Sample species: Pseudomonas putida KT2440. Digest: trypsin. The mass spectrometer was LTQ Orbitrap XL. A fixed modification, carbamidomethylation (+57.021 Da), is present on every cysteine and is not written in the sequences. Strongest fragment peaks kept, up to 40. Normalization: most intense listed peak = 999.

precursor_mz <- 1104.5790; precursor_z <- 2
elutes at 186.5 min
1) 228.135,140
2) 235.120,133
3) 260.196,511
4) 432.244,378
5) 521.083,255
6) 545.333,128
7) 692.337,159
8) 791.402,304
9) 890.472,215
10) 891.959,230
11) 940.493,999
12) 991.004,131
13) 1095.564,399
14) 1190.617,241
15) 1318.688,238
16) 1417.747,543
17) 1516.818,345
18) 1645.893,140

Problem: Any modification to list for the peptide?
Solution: No, there is none to report.

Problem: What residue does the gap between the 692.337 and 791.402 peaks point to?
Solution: The step is 99.065; valine (V) has residue mass 99.068 and matches it.

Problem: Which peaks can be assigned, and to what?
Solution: 260.20 y2, 432.24 y4, 545.33 y5, 1190.62 y11, 1318.69 y12, 1417.75 y13, 1516.82 y14, 1645.89 y15, 891.96 y16^2+, 940.49 y17^2+, 991.00 y18^2+, 228.14 b2, 692.34 b6, 791.40 b7, 890.47 b8, 1095.56 parent-H2O^2+, 235.12 internal PH

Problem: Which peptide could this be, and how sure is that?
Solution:
#1 VQTPHEVVQSTTNELLGDLK 99%

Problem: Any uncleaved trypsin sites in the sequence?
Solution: No site was missed.

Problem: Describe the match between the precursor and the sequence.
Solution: The calculated m/z is 1104.5790, so the error is 0.0 ppm.

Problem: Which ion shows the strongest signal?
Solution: The ion at m/z 940.493 is y17^2+, corresponding to the last 17 residues (PHEVVQSTTNELLGDLK), charge 2+.

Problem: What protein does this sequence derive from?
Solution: Toluene tolerance protein (ttg2D, Q88P91), residues 23 to 42.